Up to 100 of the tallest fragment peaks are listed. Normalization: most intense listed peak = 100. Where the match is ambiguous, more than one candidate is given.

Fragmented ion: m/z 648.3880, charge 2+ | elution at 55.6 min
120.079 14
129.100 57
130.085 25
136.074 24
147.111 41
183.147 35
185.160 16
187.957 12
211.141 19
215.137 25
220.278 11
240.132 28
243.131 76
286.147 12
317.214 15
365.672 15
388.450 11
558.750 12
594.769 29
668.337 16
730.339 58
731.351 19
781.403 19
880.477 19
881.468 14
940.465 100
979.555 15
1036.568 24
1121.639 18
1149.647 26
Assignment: ERPIGDLVVGLK (99%)
Molecular formula: C58H102N16O17; Precursor mass error: +0.4 ppm; Share of listed intensity explained: 30%; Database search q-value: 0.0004; Precursor neutral mass: 1294.761 Da
Annotated peaks: y1 147.11 | y3 317.21 | b2 286.15 | b7 781.40 | b8 880.48 | b10 1036.57 | b11 1149.65 | y1-H2O 129.10 | y1-NH3 130.09

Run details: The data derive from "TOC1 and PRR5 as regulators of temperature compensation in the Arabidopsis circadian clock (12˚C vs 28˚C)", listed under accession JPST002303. In terms of species, the sample is from Arabidopsis thaliana. Cleaved with trypsin. Run on Orbitrap Exploris 480, fragmented with HCD.